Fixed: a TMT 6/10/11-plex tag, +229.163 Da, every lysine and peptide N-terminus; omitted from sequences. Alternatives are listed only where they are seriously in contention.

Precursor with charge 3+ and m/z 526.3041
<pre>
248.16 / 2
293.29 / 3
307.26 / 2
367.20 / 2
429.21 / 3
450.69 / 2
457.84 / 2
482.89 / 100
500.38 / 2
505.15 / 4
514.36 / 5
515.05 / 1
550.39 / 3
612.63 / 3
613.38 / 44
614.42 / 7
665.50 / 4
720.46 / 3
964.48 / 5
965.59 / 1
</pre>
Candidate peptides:
1. HFVPM[Oxidation]GLYIVR: firm
Calculated mass: 1575.8798 Da
Mass error: +6.7 ppm
Residues the ladder does not order: F2-V3, P4-M5, Y8-R11
Annotation:
307.26	b3++
367.20	b1
429.21	b5++
457.84	b6++
482.89	y8++
550.39	y4
613.38	b3
614.42	b3 13C
720.46	y6
964.48	y8
965.59	y8 13C

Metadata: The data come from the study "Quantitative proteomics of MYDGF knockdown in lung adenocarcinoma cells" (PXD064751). This one is from Homo sapiens. The study examines which biological processes MYDGF regulates in lung cells, following its identification as a candidate regulator in EGFR wild-type lung adenocarcinoma. Cells from a normal lung fibroblast line, an EGFR wild-type and an EGFR-mutant adenocarcinoma line were treated with control or MYDGF siRNA and compared by TMT 6-plex proteomics. All six runs are strong cation exchange fractions of one pooled TMT mix. Digestion protease: trypsin. Acquisition details: instrument Orbitrap Fusion Lumos, fragmentation CID. Fragment m/z values are accurate only to about 0.5.